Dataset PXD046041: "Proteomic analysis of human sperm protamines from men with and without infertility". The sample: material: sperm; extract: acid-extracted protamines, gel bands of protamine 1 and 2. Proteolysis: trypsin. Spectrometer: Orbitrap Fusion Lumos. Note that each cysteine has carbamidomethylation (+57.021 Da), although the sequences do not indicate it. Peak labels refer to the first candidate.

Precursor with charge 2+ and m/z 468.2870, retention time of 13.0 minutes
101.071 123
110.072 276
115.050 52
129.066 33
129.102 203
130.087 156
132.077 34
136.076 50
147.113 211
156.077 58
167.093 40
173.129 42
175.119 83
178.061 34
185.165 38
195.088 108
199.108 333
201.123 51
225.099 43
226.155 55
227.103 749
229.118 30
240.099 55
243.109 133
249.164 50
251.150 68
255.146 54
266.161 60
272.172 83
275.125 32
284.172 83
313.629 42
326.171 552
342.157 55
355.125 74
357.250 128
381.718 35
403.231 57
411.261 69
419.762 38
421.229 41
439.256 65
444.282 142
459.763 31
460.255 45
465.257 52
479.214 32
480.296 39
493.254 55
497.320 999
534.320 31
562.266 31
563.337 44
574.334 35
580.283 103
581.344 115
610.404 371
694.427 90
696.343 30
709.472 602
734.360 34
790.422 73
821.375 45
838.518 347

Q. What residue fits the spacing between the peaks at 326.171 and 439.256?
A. Measured gap 113.085 versus residue mass 113.084: a match to leucine or isoleucine (L/I).

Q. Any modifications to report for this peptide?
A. No, none.

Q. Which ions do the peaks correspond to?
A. 175.119 y1, 272.172 y2, 497.320 y4, 249.164 y4(2+), 610.404 y5, 709.472 y6, 838.518 y7, 419.762 y7(2+), 227.103 b2, 326.171 b3, 439.256 b4, 255.146 y2-17, 480.296 y4-17, 199.108 a2, 411.261 a4, 201.123 internal-EV-28, 226.155 internal-PK, 229.118 internal-EV

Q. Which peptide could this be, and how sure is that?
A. PEVLPKPR 0.99

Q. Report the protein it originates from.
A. Cytochrome c oxidase subunit 6C (COX6C, P09669), residues 3 to 10.

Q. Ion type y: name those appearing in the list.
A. y1, y2, y4, y5, y6 and y7.

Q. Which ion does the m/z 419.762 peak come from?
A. mz=419.762; ion=y7(2+); description=the last 7 residues (EVLPKPR), charge 2+

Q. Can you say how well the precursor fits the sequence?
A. With a calculated m/z of 468.2873, the error comes to -0.6 ppm.